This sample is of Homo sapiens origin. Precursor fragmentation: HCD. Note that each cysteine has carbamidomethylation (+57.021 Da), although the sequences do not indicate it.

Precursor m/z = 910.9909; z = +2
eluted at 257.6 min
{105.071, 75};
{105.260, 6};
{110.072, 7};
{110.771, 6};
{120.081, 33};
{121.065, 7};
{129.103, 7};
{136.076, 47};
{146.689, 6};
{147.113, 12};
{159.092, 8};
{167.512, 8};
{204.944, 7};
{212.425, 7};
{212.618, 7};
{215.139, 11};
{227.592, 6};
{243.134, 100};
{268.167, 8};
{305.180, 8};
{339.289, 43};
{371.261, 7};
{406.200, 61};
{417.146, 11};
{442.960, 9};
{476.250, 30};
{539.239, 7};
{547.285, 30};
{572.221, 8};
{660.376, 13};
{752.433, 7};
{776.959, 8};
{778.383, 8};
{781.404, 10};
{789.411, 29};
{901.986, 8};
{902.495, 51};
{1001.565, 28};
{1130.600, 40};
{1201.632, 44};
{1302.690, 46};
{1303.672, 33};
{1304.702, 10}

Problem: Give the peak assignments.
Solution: 129.103 = y1-H2O | 136.076 = imm Y | 147.113 = y1 | 215.139 = a2 | 243.134 = b2 | 305.180 = y3 | 406.200 = b3 | 476.250 = y5 | 547.285 = y6 | 660.376 = y7 | 781.404 = y15-NH3 2+ | 789.411 = y8 | 901.986 = parent-H2O 2+ | 902.495 = y9 | 1001.565 = y10 | 1130.600 = y11 | 1201.632 = y12 | 1302.690 = y13

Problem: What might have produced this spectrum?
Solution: LEYLTAEVLELAGNASK
Match confidence: firm, 99%

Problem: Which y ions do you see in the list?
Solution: y1, y3, y5, y6, y7, y8, y9, y10, y11, y12 and y13.

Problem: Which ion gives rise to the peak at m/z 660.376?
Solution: The annotation at m/z 660.376 is y7, which stands for the last 7 residues (LAGNASK), charge 1+.